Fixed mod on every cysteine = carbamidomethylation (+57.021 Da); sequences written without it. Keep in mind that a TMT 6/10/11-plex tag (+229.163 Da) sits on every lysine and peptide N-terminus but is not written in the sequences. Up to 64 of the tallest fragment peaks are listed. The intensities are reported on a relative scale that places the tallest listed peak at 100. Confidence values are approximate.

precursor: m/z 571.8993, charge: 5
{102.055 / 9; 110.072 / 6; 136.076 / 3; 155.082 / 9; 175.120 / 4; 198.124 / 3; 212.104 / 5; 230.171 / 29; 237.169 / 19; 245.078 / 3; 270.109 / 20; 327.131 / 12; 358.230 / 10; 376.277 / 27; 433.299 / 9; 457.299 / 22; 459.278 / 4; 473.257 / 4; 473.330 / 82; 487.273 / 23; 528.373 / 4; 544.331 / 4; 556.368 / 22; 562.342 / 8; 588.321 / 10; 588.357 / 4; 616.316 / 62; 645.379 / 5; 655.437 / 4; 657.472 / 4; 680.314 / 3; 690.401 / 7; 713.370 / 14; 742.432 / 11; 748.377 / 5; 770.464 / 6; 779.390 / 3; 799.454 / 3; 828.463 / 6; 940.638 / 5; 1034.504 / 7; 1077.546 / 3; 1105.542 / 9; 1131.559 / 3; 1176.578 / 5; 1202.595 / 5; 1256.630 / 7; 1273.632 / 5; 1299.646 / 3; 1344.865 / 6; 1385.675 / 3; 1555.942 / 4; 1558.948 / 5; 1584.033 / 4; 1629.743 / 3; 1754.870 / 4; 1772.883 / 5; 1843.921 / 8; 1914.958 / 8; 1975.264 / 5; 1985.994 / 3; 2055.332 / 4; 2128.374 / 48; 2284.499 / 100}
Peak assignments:
| m/z | ion |
|---|---|
| 102.06 | imm(E) |
| 155.08 | int(PG) |
| 212.10 | int(GPG) |
| 230.17 | cleaved tag |
| 237.17 | y2 2+ |
| 270.11 | int(PGD) |
| 327.13 | int(GPGD) |
| 358.23 | b1 |
| 376.28 | y1 |
| 459.28 | a2 |
| 473.33 | y2 |
| 487.27 | b2 |
| 588.32 | a3 |
| 588.36 | y3 |
| 616.32 | b3 |
| 645.38 | y4 |
| 713.37 | b4 |
| 742.43 | y5 |
| 799.45 | y6 |
| 1754.87 | b14-H2O |
| 1772.88 | b14 |
| 1843.92 | b15 |
| 1914.96 | b16 |
| 1985.99 | b17 |
First choice: QEEPPPGPQRPDQSAAAAGPGDPK, 99%
Modified residues: only the fixed ones; Monoisotopic mass: 2854.4615 Da; Precursor mass error: -0.5 ppm; Intensity explained: 51%; Bond coverage: 14 of 23; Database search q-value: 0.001; From protein: Telomerase RNA component interacting RNase (TRIR, Q9BQ61); Protein's organism: Homo sapiens

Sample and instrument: The sample under study is from Homo sapiens. Sample details: strain: iPSC line with NKX2-1 GFP and SFTPC tdTomato reporters; material: iPSC-derived alveolar epithelial type 2 cells; genotype: doxycycline-inducible KRAS G12D in AAVS1; extract: whole proteome; tmt mix: doxycycline vs vehicle. Protease: trypsin. Acquisition was done on Q Exactive HF-X. These are deconvoluted peaks, so an ion of higher charge, the precursor included, can appear at its 1+ m/z.